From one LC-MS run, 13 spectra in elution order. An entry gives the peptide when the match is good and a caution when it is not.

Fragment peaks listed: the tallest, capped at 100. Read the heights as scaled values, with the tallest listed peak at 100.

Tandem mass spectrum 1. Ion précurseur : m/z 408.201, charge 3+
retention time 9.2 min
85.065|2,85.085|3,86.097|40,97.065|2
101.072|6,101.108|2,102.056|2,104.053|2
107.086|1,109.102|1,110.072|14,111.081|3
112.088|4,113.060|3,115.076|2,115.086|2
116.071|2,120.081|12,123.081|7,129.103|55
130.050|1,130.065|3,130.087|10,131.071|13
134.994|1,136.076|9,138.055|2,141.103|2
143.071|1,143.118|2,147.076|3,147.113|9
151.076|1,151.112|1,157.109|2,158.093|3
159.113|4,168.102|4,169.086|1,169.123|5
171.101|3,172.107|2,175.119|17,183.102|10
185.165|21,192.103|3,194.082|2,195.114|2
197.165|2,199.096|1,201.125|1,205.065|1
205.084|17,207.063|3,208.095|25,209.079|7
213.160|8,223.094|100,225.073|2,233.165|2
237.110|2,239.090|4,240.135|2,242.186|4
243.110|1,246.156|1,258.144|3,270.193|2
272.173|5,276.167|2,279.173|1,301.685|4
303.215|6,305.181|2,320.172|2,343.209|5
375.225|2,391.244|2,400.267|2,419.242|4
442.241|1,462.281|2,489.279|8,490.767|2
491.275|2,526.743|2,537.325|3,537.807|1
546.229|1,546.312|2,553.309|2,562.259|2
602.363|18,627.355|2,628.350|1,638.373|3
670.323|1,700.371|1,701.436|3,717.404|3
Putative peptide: VASRFDEQDR, 0.35; alternatively something unlisted, 0.65
Peaks accounted for: 101.07 Q immonium, 102.06 E immonium, 112.09 R-NH3 immonium, 120.08 F immonium, 143.12 a2, 157.11 y1-H2O, 158.09 y1-NH3, 175.12 y1, 240.14 b3-H2O, 258.14 b3, 526.74 y8^2+, 562.26 y9^2+
Probably mixed in: RYVAM(+15.99)GGQITHKPR (4+, m/z 408.22): 272.17 y2, 320.17 b2, 400.27 y3, 419.24 b3, 537.33 y4, 638.37 y5

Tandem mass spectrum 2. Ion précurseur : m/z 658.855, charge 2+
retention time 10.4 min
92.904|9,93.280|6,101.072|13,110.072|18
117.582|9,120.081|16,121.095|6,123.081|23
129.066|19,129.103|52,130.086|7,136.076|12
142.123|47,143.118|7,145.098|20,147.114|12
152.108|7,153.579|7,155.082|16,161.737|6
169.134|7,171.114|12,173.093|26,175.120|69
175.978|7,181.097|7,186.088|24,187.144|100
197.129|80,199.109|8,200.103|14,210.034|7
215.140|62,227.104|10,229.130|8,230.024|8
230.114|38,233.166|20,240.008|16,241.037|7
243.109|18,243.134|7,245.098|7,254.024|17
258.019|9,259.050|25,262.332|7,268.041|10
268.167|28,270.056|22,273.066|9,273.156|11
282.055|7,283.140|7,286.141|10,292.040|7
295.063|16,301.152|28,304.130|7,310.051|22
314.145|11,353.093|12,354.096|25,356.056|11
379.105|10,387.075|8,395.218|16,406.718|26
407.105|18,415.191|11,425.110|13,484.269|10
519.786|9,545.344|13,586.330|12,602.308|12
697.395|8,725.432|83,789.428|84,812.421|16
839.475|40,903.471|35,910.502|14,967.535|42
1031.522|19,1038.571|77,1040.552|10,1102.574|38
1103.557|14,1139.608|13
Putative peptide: no confident match

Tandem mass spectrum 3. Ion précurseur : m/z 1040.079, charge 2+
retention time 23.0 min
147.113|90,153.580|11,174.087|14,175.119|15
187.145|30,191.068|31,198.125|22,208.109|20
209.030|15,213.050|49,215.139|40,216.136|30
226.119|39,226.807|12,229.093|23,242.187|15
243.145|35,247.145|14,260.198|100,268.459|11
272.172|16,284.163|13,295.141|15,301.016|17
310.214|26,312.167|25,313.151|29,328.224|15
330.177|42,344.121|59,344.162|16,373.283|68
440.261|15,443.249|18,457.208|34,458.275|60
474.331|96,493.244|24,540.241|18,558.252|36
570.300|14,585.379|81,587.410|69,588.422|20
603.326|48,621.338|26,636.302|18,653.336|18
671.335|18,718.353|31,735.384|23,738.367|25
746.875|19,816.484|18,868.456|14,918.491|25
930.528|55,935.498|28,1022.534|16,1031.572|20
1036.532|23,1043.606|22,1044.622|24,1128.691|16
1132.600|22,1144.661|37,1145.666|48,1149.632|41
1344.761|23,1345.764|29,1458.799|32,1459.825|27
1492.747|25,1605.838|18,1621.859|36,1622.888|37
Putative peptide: no reliable match

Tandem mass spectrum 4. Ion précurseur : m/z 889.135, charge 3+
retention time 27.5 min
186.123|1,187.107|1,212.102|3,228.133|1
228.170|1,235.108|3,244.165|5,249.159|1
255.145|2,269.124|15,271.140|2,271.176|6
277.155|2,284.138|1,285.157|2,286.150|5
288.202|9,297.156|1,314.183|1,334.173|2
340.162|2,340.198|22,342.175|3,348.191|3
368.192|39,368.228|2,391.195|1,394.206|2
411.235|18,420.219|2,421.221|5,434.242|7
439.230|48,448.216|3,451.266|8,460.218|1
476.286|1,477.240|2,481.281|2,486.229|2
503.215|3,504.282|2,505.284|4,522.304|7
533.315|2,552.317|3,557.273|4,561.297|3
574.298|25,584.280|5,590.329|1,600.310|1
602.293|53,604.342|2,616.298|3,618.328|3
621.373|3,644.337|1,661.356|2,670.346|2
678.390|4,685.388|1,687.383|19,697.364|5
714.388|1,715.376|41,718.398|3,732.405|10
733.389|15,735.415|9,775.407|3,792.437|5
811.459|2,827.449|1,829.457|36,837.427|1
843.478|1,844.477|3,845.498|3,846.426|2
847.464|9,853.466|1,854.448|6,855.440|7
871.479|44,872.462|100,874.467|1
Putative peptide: no confident match

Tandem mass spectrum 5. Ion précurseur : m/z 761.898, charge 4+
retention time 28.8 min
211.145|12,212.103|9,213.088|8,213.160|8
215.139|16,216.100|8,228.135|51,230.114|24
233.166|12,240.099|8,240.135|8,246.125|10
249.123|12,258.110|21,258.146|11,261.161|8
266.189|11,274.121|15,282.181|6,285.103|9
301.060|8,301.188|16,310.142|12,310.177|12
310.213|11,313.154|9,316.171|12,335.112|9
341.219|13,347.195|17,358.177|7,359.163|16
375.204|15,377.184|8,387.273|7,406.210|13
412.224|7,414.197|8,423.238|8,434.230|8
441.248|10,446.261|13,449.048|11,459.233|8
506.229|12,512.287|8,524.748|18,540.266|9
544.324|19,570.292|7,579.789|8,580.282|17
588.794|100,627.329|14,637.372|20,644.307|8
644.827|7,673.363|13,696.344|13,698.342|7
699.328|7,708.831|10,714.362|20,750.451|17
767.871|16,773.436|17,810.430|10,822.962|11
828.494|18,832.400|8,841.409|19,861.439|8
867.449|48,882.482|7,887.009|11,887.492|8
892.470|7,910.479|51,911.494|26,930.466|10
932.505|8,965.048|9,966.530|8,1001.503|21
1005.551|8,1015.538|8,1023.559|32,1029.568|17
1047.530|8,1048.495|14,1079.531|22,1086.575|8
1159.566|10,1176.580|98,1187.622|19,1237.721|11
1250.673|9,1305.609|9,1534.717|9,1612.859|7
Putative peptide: none found

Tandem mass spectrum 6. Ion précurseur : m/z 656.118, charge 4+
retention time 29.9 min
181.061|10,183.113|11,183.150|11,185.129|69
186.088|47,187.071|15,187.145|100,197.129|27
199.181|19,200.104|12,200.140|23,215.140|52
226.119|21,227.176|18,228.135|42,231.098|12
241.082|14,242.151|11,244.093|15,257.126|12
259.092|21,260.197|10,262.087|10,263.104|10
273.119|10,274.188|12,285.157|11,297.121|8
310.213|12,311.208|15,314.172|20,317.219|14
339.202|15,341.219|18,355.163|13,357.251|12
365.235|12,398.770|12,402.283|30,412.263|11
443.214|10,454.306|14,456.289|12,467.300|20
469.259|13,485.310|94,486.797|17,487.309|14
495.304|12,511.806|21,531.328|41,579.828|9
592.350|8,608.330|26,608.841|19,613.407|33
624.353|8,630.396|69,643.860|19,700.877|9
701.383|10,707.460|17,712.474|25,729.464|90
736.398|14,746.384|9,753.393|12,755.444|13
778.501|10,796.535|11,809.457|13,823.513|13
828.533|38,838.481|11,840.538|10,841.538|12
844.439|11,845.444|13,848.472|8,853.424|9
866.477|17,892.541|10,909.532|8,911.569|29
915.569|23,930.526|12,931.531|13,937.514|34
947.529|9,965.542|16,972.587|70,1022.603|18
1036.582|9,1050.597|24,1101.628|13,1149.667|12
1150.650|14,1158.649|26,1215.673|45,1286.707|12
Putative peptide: unassigned
Seems to contain ions of: LTINM(+15.99)VDRVLFDSGQAQVKPAGLK (4+, m/z 654.86): 215.14 b2, 260.20 y2, 317.22 y3, 485.31 y5, 613.41 y6, 712.47 y7, 911.57 y9

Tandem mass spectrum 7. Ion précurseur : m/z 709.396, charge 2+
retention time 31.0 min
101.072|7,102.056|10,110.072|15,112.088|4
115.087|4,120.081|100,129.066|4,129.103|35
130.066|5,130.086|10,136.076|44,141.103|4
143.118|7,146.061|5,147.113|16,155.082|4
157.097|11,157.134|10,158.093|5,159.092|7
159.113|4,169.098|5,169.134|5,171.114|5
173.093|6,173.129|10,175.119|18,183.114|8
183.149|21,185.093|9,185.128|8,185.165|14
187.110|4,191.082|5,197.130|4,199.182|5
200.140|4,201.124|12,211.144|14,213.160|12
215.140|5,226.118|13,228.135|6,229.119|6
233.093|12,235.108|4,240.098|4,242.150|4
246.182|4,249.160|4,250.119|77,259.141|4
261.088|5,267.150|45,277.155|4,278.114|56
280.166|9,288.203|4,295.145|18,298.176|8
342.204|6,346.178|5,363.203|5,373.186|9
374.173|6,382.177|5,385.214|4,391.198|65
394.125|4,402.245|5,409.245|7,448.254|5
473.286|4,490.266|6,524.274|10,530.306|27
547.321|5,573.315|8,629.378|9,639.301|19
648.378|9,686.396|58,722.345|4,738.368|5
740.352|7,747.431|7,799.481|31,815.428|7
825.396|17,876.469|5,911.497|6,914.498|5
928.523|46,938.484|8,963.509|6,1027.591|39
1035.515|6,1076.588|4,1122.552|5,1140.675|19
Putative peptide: not identified

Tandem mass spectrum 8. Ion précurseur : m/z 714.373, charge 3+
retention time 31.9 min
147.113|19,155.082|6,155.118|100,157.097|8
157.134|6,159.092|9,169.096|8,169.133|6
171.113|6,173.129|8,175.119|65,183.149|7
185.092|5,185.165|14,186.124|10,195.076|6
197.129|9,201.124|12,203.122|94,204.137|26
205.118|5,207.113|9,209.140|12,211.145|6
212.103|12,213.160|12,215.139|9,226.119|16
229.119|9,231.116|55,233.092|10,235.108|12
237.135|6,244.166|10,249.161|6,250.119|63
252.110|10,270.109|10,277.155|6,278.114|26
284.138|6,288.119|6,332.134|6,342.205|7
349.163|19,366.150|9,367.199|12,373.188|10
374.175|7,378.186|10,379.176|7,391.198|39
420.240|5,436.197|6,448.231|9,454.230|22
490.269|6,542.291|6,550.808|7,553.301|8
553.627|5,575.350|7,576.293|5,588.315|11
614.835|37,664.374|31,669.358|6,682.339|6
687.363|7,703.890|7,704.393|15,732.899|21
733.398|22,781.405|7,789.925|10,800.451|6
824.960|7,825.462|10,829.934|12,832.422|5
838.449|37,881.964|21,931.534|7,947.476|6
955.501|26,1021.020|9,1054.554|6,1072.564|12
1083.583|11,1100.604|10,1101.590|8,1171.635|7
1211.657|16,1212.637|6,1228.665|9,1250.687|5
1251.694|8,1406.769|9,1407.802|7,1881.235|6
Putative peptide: unidentified
Seems to contain ions of: NYLVELGVGANRLSVVSYGK (3+, m/z 713.39): 147.11 y1, 278.11 b2, 367.20 y3, 391.20 b3, 454.23 y4, 490.27 b4, 553.30 y5, 1250.69 y12, 1406.77 y14

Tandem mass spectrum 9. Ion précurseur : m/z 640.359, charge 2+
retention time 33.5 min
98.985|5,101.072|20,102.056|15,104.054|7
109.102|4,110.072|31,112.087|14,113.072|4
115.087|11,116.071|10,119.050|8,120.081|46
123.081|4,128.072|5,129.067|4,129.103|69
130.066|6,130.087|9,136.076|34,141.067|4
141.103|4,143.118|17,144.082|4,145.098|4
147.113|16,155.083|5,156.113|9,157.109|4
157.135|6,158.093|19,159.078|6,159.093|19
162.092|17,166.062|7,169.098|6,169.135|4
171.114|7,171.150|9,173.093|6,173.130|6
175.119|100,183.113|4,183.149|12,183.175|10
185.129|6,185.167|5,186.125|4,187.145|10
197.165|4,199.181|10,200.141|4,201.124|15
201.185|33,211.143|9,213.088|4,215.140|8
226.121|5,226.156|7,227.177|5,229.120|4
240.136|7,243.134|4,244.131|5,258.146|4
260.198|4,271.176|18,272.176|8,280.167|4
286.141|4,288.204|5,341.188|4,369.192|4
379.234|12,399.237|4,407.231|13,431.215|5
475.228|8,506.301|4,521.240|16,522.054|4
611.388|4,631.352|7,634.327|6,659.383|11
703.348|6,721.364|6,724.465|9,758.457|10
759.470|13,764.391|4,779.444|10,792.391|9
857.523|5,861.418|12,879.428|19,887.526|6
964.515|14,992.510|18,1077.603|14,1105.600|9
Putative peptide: no peptide assigned

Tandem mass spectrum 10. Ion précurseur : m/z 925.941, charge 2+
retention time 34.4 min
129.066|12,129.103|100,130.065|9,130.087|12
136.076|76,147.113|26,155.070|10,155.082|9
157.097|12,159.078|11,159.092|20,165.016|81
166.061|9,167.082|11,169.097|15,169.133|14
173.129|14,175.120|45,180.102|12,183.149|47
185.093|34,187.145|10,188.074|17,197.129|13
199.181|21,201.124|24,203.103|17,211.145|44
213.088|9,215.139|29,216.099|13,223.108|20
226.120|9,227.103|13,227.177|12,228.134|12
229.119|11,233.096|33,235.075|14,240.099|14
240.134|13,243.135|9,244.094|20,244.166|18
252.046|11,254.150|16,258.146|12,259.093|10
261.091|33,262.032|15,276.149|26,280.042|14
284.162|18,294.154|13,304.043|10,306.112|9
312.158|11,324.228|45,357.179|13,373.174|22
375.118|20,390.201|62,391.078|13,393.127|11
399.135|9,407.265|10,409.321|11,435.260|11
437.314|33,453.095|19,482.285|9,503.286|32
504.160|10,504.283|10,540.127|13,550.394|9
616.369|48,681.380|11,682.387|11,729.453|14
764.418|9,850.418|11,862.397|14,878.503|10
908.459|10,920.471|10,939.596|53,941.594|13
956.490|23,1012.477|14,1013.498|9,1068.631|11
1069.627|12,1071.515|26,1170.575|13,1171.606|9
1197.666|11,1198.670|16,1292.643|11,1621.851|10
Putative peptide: no confident match

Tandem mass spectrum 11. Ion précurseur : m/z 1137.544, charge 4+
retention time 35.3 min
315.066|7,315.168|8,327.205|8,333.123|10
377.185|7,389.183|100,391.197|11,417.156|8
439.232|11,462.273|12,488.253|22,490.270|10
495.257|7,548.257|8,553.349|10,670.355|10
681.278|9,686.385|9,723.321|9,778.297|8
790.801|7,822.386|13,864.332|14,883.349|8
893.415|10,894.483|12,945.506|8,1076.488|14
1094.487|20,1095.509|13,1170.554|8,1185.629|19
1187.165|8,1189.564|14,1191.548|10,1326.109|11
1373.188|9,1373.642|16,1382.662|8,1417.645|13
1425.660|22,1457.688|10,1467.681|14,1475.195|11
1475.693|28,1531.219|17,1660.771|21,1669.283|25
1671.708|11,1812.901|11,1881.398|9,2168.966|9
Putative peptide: not identified

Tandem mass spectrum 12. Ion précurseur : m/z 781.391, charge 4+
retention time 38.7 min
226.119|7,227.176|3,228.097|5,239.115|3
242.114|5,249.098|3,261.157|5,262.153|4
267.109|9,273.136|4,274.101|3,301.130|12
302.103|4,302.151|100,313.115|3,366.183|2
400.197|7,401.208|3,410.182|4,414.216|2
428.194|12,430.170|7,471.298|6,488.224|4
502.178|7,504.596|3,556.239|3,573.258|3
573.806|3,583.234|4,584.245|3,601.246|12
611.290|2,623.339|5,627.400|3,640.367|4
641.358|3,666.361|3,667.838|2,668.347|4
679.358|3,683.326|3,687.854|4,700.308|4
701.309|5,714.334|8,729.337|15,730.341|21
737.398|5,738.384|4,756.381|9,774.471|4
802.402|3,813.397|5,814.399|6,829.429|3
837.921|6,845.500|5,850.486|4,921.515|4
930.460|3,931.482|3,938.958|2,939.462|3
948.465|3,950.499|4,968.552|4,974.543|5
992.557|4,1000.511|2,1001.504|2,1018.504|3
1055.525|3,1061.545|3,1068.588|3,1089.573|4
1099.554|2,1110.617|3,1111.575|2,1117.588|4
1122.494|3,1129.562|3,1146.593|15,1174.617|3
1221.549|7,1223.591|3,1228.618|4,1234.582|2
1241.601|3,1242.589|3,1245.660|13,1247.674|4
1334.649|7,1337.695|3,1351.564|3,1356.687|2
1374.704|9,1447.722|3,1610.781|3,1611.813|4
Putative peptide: not identified

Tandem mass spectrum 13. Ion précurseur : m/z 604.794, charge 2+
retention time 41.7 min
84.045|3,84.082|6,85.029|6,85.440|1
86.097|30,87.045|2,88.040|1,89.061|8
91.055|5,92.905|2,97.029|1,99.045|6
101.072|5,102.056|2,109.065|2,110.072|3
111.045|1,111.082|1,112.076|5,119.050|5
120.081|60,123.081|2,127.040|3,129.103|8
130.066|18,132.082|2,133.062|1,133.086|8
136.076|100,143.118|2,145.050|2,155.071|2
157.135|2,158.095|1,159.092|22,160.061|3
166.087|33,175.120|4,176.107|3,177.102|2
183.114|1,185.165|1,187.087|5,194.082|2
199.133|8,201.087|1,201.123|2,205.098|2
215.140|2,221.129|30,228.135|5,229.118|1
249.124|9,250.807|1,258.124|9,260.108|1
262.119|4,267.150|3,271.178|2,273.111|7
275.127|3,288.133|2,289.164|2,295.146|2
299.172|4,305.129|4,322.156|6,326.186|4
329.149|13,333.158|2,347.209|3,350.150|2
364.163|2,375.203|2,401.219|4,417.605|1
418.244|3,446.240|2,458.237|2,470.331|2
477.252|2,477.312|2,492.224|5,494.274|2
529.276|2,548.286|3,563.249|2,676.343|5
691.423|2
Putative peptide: no peptide assigned

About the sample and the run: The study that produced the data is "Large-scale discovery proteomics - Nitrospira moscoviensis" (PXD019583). The origin of the sample is Nitrospira moscoviensis. Experimental condition: strain: M-1; genome: NZ_CP011801.1; material: cells; medium: NOB mineral salts medium with nitrite; setting: membrane bioreactor, steady state; extract: membrane protein fraction (DDM solubilised). The protease here was trypsin. Source instrument: Q Exactive.